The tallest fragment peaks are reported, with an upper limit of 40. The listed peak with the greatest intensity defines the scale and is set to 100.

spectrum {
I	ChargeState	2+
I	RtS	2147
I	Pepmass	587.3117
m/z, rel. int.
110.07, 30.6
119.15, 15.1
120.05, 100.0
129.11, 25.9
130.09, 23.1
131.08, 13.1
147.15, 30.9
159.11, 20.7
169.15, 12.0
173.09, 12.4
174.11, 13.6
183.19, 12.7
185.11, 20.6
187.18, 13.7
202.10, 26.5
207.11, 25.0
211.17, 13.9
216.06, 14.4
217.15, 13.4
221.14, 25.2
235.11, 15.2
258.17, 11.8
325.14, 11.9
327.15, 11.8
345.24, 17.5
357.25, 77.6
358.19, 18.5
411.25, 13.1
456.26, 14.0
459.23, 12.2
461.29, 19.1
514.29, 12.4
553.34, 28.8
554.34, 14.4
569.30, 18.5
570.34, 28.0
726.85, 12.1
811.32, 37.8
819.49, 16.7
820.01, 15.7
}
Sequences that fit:
1) FSQEEPVPLK | firm
PTMs: none | Chemical formula: C54H84N12O17 | Calculated mass: 1172.6077 Da | Precursor mass error: +0.9 ppm | Protein match: MKIAA0218 protein (Tatdn2, Q571H2) | Taxon: Mus musculus | Order not shown by the fragments: F1-S2, P8-L9
Peak labels:
147.15 → y1
357.25 → y3
456.26 → y4
553.34 → y5
811.32 → y7
235.11 → b2
129.11 → y1-H2O
345.24 → b3-H2O
207.11 → a2
358.19 → y3 iso1

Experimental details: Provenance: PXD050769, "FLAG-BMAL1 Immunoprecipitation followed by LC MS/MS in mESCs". The sample material stems from Mus musculus. The study maps the nuclear interactome of the circadian transcription factor BMAL1 in mouse embryonic stem cells. Anti-FLAG immunoprecipitations from nuclear extracts of FLAG-BMAL1 expressing cells are compared with control immunoprecipitations from parental JM8 cells, in duplicate. Conditions of this sample: strain: embryonic stem cells; material: nuclear extract; genotype: FLAG-BMAL1 expressing; treatment: anti-FLAG immunoprecipitation; extract: anti-FLAG pull-down, on-bead tryptic digest. Protease used: trypsin. Which instrument and fragmentation? LTQ Orbitrap and HCD. Fragment masses are of low resolution, good to about 0.5 m/z.